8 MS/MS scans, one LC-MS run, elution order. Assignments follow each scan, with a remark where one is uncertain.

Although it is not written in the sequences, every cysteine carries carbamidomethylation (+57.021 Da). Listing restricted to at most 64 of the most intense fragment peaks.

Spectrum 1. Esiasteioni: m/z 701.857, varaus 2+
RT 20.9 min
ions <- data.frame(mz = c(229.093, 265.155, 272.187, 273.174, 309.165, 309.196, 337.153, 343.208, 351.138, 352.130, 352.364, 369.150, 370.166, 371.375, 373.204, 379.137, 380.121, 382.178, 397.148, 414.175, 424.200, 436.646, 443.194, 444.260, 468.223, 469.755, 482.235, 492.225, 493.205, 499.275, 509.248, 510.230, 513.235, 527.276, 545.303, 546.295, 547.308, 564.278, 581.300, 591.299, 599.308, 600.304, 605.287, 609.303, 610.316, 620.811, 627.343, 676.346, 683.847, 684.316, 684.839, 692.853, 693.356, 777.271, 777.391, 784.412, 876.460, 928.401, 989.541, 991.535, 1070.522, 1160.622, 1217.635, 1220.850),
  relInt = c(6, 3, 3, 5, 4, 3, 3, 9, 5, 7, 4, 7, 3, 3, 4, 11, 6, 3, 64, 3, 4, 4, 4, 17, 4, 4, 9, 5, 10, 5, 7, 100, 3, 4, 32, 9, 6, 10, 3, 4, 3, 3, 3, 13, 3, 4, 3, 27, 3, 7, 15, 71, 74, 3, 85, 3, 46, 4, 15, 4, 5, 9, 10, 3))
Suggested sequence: QGGGNLVTMTTAPR
Reliability: 0.99
Calculated monoisotopic mass: 1401.7034 Da
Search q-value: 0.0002
Labelled peaks: 510.230 [b6-17], 777.391 [y7], 693.356 [precursor-17^2], 692.853 [precursor-18^2], 397.148 [b5-17], 876.460 [y8], 545.303 [y5], 676.346 [y6], 444.260 [y4], 989.541 [y9], 609.303 [b7-17], 1217.635 [y12], 343.208 [y3], 1160.622 [y11], 509.248 [b6-18], 229.093 [internal GGN], 600.304 [y12-18^2], 414.175 [b5]

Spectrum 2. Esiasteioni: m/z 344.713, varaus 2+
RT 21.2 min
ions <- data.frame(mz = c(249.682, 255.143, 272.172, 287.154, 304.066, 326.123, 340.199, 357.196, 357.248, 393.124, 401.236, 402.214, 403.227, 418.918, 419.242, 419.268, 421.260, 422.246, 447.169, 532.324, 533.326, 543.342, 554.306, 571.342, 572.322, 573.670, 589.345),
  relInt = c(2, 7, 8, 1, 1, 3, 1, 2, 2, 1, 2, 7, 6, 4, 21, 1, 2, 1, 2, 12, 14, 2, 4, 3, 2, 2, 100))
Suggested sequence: VGGTKAR
Reliability: 0.40
Labelled peaks: 589.345 [y6], 532.324 [y5], 571.342 [y6-18], 572.322 [y6-17]

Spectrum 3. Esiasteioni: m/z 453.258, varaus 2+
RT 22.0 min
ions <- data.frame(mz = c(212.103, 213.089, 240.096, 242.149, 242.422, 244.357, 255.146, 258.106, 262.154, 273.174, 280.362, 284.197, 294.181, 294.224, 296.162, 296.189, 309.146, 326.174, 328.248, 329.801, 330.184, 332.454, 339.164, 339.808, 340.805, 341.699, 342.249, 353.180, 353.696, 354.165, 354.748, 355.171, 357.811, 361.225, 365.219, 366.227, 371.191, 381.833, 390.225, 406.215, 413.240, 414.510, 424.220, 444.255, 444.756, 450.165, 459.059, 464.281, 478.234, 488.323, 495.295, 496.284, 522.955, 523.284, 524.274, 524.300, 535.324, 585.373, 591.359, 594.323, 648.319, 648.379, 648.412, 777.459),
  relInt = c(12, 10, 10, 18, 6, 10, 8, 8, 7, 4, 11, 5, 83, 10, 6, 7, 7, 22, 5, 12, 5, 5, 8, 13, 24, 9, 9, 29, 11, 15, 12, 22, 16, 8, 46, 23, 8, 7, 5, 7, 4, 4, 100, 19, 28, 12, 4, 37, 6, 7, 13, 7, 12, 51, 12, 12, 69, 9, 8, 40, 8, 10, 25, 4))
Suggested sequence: QEIAVAFK
Reliability: 0.99
Calculated monoisotopic mass: 904.5018 Da
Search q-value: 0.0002
Labelled peaks: 424.220 [b4-18], 294.181 [y2], 535.324 [y5], 523.284 [b5-18], 365.219 [y3], 594.323 [b6-18], 464.281 [y4], 353.180 [b3-18], 648.412 [y6], 444.255 [precursor-18^2], 242.149 [internal AVA], 354.165 [b3-17], 524.274 [b5-17], 240.096 [b2-18], 371.191 [b3], 258.106 [b2], 284.197 [internal IAV], 413.240 [internal EIAV], 777.459 [y7]

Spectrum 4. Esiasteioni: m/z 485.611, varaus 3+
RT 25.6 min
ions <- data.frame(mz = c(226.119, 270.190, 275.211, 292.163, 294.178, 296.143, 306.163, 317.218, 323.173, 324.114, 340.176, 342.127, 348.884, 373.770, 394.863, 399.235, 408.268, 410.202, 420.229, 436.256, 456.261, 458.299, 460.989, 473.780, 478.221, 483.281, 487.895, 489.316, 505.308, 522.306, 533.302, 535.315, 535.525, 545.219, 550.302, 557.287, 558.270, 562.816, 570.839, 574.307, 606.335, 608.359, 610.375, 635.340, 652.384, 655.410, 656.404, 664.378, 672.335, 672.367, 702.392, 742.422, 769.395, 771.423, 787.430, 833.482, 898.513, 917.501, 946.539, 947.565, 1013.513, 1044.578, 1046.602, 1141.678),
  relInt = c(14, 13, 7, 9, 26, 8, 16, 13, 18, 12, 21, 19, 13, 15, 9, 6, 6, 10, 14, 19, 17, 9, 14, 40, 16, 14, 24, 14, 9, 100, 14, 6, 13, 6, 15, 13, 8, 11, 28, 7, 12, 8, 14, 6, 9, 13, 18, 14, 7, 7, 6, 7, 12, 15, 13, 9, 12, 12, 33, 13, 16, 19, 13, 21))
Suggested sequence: VSGAPPPQIFWKK
Reliability: 0.99
Calculated monoisotopic mass: 1453.8082 Da
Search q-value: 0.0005
Labelled peaks: 522.306 [y8^2], 473.780 [y7^2], 946.539 [y7], 570.839 [y9^2], 436.256 [internal PPQI], 323.173 [internal PPQ], 420.229 [internal PPPQ], 226.119 [b3-18], 606.335 [b7], 608.359 [y4], 275.211 [y2]

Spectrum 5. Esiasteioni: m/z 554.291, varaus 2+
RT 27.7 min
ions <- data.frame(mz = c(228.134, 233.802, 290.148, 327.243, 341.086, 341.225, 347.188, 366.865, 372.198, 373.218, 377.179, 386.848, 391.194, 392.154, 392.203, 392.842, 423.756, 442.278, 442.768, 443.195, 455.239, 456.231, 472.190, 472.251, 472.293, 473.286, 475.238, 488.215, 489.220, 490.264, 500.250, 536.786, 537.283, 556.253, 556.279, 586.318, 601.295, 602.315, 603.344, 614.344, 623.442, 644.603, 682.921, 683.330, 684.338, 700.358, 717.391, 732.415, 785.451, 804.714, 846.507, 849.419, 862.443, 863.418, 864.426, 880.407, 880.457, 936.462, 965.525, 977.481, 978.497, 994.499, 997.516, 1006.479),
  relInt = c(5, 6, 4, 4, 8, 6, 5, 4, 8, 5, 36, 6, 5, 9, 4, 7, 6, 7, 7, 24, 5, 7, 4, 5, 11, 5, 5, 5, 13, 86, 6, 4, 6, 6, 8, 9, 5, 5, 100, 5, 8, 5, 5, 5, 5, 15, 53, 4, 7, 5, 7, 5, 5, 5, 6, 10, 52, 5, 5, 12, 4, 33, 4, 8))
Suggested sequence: LNYNLLSDR
Reliability: 0.99
Calculated monoisotopic mass: 1106.5720 Da
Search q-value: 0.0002
Labelled peaks: 603.344 [y5], 490.264 [y4], 717.391 [y6], 880.457 [y7], 377.179 [y3], 994.499 [y8], 700.358 [y6-17], 977.481 [y8-17], 586.318 [y5-17], 472.251 [y4-18], 391.194 [b3], 601.295 [b5-17], 862.443 [y7-18], 228.134 [b2], 488.215 [b4-17], 290.148 [y2]

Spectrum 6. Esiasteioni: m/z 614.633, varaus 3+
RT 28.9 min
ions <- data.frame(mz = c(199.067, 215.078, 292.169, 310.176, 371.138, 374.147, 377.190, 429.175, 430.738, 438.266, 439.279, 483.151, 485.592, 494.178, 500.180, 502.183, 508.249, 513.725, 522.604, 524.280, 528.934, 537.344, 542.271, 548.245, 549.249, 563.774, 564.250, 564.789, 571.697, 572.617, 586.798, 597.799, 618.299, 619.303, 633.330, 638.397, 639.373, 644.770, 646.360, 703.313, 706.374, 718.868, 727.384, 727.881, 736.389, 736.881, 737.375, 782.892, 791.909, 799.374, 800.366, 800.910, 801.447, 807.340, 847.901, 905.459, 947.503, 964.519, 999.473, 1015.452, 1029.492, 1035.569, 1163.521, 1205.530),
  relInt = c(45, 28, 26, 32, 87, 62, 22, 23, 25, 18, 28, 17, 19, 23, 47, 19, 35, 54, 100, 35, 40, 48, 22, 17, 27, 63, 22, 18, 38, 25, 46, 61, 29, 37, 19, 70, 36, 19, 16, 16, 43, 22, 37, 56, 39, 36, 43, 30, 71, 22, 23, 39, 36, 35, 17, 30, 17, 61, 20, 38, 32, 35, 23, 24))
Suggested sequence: (pyro)-QMQEIGHAYYTVYKK
Reliability: 0.99
Calculated monoisotopic mass: 1840.8818 Da
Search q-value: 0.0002
Protein's organism: Ovis aries
Labelled peaks: 371.138 [b3], 791.909 [y13-17^2], 638.397 [y5], 964.519 [y7], 727.881 [y12-17^2], 537.344 [y4], 500.180 [b4], 586.798 [y9^2], 736.389 [y12^2], 727.384 [y12-18^2], 801.447 [y6], 807.340 [b7], 1035.569 [y8], 644.770 [b11-17^2], 438.266 [y3], 483.151 [b4-17], 947.503 [y7-17]

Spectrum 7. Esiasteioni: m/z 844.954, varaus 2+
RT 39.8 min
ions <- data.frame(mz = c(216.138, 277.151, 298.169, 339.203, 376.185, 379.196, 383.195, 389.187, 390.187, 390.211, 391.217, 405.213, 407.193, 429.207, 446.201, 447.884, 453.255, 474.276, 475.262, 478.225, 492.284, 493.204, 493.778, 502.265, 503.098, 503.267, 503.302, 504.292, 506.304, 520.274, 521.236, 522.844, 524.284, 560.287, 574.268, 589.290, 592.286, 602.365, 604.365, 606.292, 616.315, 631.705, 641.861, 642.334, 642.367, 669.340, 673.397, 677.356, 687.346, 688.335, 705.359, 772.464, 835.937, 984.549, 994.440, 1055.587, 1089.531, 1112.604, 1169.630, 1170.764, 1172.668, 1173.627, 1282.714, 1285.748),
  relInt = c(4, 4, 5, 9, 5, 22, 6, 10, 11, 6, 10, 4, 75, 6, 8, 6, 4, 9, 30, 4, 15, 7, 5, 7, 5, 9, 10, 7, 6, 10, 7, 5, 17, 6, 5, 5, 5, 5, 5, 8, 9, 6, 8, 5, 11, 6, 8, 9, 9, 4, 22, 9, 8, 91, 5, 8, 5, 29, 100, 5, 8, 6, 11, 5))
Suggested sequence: GSVYIGGAPDVAVLTGGR
Reliability: 0.99
Calculated monoisotopic mass: 1687.8893 Da
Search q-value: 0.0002
Labelled peaks: 1169.630 [y13], 984.549 [y10], 407.193 [b4], 1112.604 [y12], 379.196 [a4], 705.359 [b8], 492.284 [a5], 1282.714 [y14], 642.367 [y14^2 13C], 389.187 [b4-18], 520.274 [b5], 687.346 [b8-18], 616.315 [b7-18], 772.464 [y8], 641.861 [y14^2], 673.397 [y7], 1055.587 [y11], 502.265 [b5-18], 390.211 [y4], 383.195 [internal APDV], 602.365 [y6], 216.138 [a3]

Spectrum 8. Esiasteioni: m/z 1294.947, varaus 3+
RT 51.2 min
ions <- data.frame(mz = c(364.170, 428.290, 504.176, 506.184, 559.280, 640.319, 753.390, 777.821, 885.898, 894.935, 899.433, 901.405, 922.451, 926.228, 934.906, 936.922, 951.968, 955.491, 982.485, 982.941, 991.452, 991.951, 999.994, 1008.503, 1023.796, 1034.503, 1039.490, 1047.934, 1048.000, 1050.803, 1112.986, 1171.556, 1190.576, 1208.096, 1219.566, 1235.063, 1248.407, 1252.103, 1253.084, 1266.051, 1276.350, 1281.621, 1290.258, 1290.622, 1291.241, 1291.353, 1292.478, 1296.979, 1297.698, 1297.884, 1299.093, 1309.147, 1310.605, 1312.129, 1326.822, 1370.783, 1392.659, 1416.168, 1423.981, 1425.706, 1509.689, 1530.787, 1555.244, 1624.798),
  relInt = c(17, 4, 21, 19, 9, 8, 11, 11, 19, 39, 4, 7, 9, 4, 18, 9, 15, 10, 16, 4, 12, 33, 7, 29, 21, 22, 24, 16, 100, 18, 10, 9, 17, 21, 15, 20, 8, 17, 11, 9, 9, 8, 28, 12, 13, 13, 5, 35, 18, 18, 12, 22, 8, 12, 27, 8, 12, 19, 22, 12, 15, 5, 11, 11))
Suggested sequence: NMEEPIALHEMDTSNGVLLPFYDPDTSIIYLCGK
Reliability: 0.60
Labelled peaks: 1048.000 [b19^2], 894.935 [y15^2], 1039.490 [b19-17^2], 504.176 [b4], 1416.168 [y25-17^2], 934.906 [b17^2], 364.170 [y3], 991.452 [b18^2], 753.390 [y6], 640.319 [y5], 982.941 [b18-17^2]

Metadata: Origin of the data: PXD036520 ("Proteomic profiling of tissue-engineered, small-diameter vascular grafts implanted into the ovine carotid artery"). Sample origin: Ovis aries. Proteomic profiling of biodegradable small-diameter tissue-engineered vascular grafts explanted from the sheep carotid artery after long-term implantation, to find molecular signatures of graft remodelling or failure. Grafts are compared with intact contralateral carotid arteries from the same animals. Digest: trypsin. Instrument used: timsTOF Pro.